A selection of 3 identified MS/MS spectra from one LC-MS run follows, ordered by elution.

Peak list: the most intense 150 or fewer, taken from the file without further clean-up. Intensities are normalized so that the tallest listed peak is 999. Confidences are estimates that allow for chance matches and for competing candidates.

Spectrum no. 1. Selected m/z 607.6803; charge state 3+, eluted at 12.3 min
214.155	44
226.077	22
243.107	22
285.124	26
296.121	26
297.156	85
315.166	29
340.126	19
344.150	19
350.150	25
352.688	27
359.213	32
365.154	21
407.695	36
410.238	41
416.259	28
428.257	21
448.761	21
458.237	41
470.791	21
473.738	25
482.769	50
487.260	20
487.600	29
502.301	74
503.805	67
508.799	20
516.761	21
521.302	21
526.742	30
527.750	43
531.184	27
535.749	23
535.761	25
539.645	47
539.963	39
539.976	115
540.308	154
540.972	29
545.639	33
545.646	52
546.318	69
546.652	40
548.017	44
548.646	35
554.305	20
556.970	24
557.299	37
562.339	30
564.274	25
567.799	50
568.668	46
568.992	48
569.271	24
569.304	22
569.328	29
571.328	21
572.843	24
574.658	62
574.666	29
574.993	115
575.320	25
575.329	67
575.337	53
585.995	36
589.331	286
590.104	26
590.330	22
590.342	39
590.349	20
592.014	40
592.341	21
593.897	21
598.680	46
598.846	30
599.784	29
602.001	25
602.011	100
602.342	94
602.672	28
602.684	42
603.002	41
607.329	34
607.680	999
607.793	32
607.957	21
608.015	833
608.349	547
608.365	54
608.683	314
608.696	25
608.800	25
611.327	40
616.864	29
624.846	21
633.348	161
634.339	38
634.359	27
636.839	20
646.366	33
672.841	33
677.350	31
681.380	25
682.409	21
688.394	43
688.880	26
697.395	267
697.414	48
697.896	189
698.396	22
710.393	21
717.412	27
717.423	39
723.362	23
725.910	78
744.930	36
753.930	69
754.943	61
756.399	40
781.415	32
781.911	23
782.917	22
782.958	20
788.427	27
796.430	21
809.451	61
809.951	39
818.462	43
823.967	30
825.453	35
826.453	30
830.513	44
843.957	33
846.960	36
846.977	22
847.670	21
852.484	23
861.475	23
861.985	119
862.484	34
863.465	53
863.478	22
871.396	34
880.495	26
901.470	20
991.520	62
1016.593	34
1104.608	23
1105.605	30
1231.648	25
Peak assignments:
  502.301 y5
  589.331 y6
  717.423 y7
  359.213 y7++
  830.513 y8
  633.348 y12++
  697.395 y13++
  753.930 y14++
  545.646 y15+++
  861.475 y16++
  574.658 y16+++
  315.166 b3
  428.257 b4
  863.465 b8
  991.520 b9
  1104.608 b10
  616.864 b11++
  688.880 b13++
  781.415 b15++
  571.328 y6-H2O
  470.791 y9-H2O++
  688.394 y13-H2O++
  744.930 y14-H2O++
  809.451 y15-NH3++
  852.484 y16-H2O++
  297.156 b3-H2O
  410.238 b4-H2O
  788.427 b7-H2O
  487.260 b9-H2O++
  602.001 prec-NH3+++
  607.680 prec+++
  243.107 internal GGQ
  574.993 y16+++ M+1
  575.329 y16+++ M+2
  590.330 y6 M+1
  608.015 prec+++ M+1
  608.349 prec+++ M+2
  608.683 prec+++ M+3
  697.896 y13++ M+1
  698.396 y13++ M+2
  781.911 b15++ M+1
  809.951 y15-NH3++ M+1
  1105.605 b10 M+1
Suggested sequence: VSQIKSYGQLKSGGQLK
Estimated probability: 0.99
Alternative assignments: n/a
Monoisotopic mass: 1820.0156 Da
Error: +1.9 ppm
Residues the ladder does not order: S6-G8, G14-Q15, L16-K17

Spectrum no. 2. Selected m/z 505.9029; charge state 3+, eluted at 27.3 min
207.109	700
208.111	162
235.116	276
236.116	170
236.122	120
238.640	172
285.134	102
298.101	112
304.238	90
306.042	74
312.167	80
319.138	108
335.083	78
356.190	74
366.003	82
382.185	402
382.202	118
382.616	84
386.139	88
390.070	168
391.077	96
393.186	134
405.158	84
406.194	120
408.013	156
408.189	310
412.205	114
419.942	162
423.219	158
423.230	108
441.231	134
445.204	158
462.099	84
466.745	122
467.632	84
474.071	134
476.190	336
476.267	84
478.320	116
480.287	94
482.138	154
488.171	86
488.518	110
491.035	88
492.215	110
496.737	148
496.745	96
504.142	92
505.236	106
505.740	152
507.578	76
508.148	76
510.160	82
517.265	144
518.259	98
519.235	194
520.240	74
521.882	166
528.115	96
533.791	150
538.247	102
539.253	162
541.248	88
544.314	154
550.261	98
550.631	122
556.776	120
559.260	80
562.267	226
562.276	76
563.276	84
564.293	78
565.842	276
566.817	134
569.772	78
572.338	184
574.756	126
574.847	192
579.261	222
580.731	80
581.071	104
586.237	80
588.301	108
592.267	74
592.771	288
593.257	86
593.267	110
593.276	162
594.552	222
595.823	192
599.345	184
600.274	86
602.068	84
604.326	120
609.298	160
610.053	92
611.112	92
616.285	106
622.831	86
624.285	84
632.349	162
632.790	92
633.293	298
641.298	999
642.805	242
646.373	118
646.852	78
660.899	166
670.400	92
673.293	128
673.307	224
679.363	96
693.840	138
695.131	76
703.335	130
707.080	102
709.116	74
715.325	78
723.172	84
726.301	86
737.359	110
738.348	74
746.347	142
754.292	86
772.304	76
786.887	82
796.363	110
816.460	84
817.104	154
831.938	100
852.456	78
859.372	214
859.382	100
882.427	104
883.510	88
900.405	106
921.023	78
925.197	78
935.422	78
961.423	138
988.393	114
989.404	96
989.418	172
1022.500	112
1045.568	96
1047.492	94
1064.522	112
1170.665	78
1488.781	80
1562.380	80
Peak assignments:
  423.219 y3
  538.247 y4
  609.298 y5
  737.359 y6
  900.405 y7
  1047.492 y8
  592.771 y9++
  641.298 y10++
  235.116 b4++
  616.285 b5
  406.194 y3-NH3
  520.240 y4-H2O
  592.267 y5-NH3
  632.790 y10-NH3++
  445.204 b7-H2O++
  961.423 b8-NH3
  207.109 a2
  382.185 internal FPH
  673.307 internal PHFYQ
  208.111 a2 M+1
  593.276 y9++ M+1
Suggested sequence: SFPHFYQADEKF
Estimated probability: 0.99
Alternative assignments: n/a
Monoisotopic mass: 1514.6830 Da
Error: +2.5 ppm
Species: Mus musculus
Residues the ladder does not order: S1-F2, E10-F12

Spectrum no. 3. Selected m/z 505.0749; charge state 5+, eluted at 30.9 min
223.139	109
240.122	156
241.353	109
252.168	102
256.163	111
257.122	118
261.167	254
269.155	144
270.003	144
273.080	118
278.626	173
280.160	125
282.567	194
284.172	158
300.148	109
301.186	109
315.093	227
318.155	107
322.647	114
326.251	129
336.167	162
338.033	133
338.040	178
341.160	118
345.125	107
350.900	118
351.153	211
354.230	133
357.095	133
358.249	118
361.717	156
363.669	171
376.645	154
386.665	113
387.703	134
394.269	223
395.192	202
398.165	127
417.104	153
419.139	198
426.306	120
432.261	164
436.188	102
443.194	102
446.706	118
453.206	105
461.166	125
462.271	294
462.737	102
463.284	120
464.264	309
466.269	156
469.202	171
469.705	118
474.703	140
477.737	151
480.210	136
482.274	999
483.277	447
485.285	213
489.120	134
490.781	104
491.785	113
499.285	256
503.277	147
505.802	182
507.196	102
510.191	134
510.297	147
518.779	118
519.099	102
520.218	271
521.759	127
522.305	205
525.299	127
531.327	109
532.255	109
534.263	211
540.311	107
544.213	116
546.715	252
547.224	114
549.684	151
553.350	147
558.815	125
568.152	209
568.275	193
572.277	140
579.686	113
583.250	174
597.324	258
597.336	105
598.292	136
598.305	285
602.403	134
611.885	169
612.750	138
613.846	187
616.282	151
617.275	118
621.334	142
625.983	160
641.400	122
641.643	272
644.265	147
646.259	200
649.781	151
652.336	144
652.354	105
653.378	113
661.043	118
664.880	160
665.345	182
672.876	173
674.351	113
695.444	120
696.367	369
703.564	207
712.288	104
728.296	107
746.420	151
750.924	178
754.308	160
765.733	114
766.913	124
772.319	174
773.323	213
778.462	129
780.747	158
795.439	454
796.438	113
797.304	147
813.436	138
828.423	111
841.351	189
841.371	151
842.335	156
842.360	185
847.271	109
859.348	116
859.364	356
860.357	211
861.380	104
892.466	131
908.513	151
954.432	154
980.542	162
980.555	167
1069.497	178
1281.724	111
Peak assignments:
  284.172 y2
  482.274 y4
  696.367 y6
  795.439 y7
  462.271 y8++
  980.555 y9
  490.781 y9++
  540.311 y10++
  613.846 y11++
  765.733 y20+++
  464.264 y4-H2O
  534.263 b9-H2O++
  483.277 y4 M+1
  796.438 y7 M+1
Suggested sequence: IIFEEHTQSPIFVGKVVDPTHK
Estimated probability: 0.90
Alternative assignments: n/a
Monoisotopic mass: 2520.3377 Da
Error: +0.2 ppm
Residues the ladder does not order: F3-I11, V17-D18, P19-T20, H21-K22

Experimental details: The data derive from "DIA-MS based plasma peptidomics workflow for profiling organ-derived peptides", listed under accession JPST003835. The sample is from Mus musculus. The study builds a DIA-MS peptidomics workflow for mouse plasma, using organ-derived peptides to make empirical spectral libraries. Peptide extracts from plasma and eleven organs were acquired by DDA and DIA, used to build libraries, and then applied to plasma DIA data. Sample conditions: material: muscle; extract: endogenous peptide extract. No enzymatic digestion preceded the measurement of these peptides. Acquisition instrument: timsTOF HT.